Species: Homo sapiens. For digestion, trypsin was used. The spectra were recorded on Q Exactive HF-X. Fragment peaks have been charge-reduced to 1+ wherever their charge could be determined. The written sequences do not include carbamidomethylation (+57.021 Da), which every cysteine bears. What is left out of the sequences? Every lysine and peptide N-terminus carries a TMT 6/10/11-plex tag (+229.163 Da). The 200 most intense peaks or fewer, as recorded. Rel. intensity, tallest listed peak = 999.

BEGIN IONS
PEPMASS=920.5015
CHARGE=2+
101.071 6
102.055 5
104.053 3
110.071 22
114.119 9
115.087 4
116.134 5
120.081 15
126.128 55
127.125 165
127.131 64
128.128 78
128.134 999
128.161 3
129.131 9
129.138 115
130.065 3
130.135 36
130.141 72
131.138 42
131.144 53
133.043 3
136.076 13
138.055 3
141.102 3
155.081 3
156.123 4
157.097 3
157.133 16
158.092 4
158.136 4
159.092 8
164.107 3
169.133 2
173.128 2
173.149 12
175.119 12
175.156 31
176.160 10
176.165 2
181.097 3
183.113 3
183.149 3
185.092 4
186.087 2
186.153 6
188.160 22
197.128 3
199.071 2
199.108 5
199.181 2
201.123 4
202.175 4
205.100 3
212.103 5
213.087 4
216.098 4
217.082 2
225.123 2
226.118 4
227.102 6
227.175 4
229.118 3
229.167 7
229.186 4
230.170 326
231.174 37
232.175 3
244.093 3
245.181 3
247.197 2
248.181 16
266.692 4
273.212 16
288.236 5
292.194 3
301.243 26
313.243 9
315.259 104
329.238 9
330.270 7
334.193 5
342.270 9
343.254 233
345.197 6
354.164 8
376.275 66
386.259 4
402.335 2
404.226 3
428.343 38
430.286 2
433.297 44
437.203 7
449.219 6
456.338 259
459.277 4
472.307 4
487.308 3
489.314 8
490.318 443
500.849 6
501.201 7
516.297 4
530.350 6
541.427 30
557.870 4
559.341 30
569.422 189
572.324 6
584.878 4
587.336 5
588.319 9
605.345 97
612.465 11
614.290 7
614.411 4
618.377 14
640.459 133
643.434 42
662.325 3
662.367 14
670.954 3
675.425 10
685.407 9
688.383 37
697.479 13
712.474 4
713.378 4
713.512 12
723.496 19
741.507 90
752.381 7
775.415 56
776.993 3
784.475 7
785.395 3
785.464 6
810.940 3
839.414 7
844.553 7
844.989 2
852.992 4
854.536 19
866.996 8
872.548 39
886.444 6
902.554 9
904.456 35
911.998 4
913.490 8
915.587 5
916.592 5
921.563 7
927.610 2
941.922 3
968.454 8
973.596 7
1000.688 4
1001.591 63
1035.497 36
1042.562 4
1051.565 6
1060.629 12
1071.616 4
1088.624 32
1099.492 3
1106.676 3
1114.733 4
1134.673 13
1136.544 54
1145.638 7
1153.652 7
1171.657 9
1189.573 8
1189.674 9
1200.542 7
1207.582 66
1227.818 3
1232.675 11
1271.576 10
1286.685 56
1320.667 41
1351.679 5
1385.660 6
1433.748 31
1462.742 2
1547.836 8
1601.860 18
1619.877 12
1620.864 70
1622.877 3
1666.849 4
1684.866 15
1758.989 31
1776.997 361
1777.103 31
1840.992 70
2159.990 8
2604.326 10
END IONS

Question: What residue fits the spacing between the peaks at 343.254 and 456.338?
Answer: The gap equals 113.084 and corresponds to leucine or isoleucine (L/I), which has a residue mass of 113.084.

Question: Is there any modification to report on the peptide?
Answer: Yes, specifically oxidation on M9 and deamidation on N10.

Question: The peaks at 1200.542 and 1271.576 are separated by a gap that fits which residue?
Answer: Gap of 71.034 observed, consistent with residue mass 71.037 for alanine (A).

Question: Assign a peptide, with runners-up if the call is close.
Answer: LLLATMESM[Oxidation]N[Deamidated]GGK, 0.99

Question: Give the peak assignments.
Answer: 102.055 [immonium E]; 104.053 [immonium M]; 126.128 [reporter ion]; 127.125 [reporter ion]; 127.131 [reporter ion]; 128.128 [reporter ion]; 128.134 [reporter ion]; 129.131 [reporter ion]; 129.138 [reporter ion]; 130.135 [reporter ion]; 130.141 [reporter ion]; 131.138 [reporter ion]; 131.144 [reporter ion]; 199.071 [internal ES-18]; 199.181 [internal LL-28]; 217.082 [internal ES]; 227.175 [internal LL]; 230.170 [tag ion]; 231.174 [tag ion M+1]; 232.175 [tag ion M+2]; 315.259 [a1]; 343.254 [b1]; 376.275 [y1]; 428.343 [a2]; 433.297 [y2]; 456.338 [b2]; 472.307 [y3-18]; 490.318 [y3]; 541.427 [a3]; 569.422 [b3]; 587.336 [y4-18]; 588.319 [y4-17]; 605.345 [y4]; 612.465 [a4]; 640.459 [b4]; 688.383 [y5-64]; 713.512 [a5]; 723.496 [b5-18]; 741.507 [b5]; 752.381 [y5]; 775.415 [y6-64]; 839.414 [y6]; 844.553 [a6]; 854.536 [b6-18]; 872.548 [b6]; 904.456 [y7-64]; 968.454 [y7]; 973.596 [a7]; 1001.591 [b7]; 1035.497 [y8-64]; 1060.629 [a8]; 1088.624 [b8]; 1099.492 [y8]; 1136.544 [y9-64]; 1171.657 [b9-64]; 1200.542 [y9]; 1207.582 [y10-64]; 1271.576 [y10]; 1286.685 [b10-64]; 1320.667 [y11-64]; 1433.748 [y12-64]

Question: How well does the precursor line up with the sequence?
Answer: The error is -0.2 ppm, given a calculated m/z of 920.5017.

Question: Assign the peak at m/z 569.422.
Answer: The signal at m/z 569.422 corresponds to b3, namely the first 3 residues (LLL), charge 1+.

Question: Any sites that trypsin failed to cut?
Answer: No missed cleavages.